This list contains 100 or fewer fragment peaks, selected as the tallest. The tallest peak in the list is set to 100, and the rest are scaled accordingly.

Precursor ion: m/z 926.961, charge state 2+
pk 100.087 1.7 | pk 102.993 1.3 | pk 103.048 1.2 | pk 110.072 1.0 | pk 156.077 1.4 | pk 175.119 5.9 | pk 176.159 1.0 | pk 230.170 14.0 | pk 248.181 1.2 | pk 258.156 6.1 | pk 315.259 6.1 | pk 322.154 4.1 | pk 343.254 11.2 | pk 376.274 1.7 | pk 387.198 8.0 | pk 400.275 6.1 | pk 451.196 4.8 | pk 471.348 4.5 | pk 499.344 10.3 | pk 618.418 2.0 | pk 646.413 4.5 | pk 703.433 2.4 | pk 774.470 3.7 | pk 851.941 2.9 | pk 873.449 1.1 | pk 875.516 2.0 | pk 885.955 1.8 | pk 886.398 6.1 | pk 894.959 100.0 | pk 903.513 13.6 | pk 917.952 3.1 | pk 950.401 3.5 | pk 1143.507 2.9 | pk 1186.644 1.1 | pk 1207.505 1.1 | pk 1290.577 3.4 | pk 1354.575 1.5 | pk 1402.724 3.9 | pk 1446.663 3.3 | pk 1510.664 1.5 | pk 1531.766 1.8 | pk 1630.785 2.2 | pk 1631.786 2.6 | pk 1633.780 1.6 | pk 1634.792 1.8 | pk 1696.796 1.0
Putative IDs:
* [TMT6plex]-IGVFGAEPWTDEM[Oxidation]R | 99%
Modifications: a TMT 6/10/11-plex tag on the N-terminus and oxidation on M13
Molecular formula: C80[13C]4H126N19[15N]O25S
Theoretical neutral mass: 1851.9028 Da
Bonds covered: 11 of 13
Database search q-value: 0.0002
Observed mass: 1851.907 Da
Annotation: 894.959 -> parent-CH4SO²⁺, 230.170 -> whole tag, 903.513 -> b_7, 343.254 -> b_1, 499.344 -> b_3, 387.198 -> y_3-CH4SO, 400.275 -> b_2, 258.156 -> y_2-CH4SO, 315.259 -> a_1, 175.119 -> y_1, 451.196 -> y_3, 646.413 -> b_4, 471.348 -> a_3, 322.154 -> y_2, 1402.724 -> b_11, 774.470 -> b_6, 950.401 -> y_7, 1290.577 -> y_11-CH4SO, 1446.663 -> y_13-CH4SO, 917.952 -> parent-H2O²⁺, 1143.507 -> y_10-CH4SO, 703.433 -> b_5, 618.418 -> a_4, 875.516 -> a_7, 1531.766 -> b_12, 1510.664 -> y_13, 1354.575 -> y_11, 1186.644 -> b_9, 1207.505 -> y_10

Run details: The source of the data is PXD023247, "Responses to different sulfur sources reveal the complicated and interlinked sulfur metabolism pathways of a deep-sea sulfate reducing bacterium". Material from Oceanidesulfovibrio marinus was analysed. The sample: run type: fraction series; strain: CS1; material: cells. For digestion, trypsin was used. These are HCD spectra acquired on Q Exactive Plus.